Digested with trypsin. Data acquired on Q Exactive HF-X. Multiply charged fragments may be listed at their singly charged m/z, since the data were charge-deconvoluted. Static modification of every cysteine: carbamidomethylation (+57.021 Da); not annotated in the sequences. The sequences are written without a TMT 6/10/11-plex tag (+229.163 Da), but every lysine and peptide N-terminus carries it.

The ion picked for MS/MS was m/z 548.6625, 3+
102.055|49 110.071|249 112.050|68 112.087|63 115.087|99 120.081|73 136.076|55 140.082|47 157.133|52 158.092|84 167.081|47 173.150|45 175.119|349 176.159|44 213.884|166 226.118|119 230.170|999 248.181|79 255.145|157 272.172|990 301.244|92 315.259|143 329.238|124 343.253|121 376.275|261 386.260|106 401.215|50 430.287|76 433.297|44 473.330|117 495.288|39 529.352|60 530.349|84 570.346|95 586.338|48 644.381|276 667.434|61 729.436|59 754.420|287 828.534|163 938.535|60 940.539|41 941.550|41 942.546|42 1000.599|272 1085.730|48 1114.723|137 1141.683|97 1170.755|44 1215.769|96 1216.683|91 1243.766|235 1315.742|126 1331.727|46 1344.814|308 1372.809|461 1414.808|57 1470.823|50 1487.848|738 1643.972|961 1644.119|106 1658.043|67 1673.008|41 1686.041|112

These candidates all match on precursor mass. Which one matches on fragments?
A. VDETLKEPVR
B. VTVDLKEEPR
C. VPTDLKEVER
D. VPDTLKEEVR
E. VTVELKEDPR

B - VTVDLKEEPR. Matched ions (b and y): 3 for A, 12 for B, 3 for C, 3 for D and 7 for E.

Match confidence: 99%
Marked peaks: 175.119 = y1, 272.172 = y2, 401.215 = y3, 1000.599 = y6, 1315.742 = y9, 329.238 = b1, 430.287 = b2, 529.352 = b3, 644.381 = b4, 1114.723 = b6, 1243.766 = b7, 1372.809 = b8, 158.092 = y1-NH3, 255.145 = y2-NH3, 301.244 = a1, 1215.769 = a7, 1344.814 = a8, 1643.972 = precursor, 729.436 = internal LKEE, 102.055 = imm E, 112.087 = imm R-NH3, 230.170 = intact tag